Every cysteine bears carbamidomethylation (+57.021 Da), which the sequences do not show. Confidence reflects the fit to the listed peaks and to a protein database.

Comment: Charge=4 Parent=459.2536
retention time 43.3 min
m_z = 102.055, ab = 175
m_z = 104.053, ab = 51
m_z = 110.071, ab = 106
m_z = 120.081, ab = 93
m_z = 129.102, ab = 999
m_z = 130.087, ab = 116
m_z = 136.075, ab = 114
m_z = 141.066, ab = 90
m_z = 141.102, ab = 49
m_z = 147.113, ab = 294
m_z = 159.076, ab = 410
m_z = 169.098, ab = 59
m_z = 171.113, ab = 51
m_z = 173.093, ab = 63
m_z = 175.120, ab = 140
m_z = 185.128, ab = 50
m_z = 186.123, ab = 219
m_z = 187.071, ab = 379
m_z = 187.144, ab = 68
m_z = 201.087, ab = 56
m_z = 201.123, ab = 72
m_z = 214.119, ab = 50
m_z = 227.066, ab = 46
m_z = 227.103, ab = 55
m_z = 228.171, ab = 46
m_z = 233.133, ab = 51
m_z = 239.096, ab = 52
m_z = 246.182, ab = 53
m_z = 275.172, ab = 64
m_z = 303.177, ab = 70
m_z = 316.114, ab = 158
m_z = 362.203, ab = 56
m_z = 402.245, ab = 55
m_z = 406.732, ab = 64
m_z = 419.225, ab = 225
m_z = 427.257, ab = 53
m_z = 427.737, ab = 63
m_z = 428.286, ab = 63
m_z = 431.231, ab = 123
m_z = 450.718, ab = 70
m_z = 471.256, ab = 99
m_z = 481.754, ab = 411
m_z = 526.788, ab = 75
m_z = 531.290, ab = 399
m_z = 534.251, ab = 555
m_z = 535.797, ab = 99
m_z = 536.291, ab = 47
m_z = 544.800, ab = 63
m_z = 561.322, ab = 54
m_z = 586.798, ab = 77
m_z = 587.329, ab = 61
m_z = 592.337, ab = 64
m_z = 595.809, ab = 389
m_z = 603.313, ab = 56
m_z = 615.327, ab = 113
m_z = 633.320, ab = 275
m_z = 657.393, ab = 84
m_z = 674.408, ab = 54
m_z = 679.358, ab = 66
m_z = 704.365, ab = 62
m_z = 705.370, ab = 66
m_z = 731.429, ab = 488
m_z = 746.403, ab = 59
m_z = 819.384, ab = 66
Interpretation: KVSISKENTTIVDGSGAK
How sure: confident, 99%
Mods: none; Share of listed intensity explained: 37%; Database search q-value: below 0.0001; Order not shown by the fragments: K1-V2, S3-I4, S5-T10, G16-A17
Marked peaks: E immonium 102.06, y1-H2O 129.10, y1-NH3 130.09, y1 147.11, y4-NH3++ 173.09, y2-NH3 201.12, b2 228.17, y3 275.17, y4 362.20, y5 419.23, b4 428.29, y6 534.25, b10-H2O++ 535.80, b10++ 544.80, b11-H2O++ 592.34, y7 633.32, y8 746.40

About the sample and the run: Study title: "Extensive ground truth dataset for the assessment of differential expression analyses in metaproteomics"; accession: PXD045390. The digest was prepared with trypsin. Acquisition: HCD on Orbitrap Exploris 480.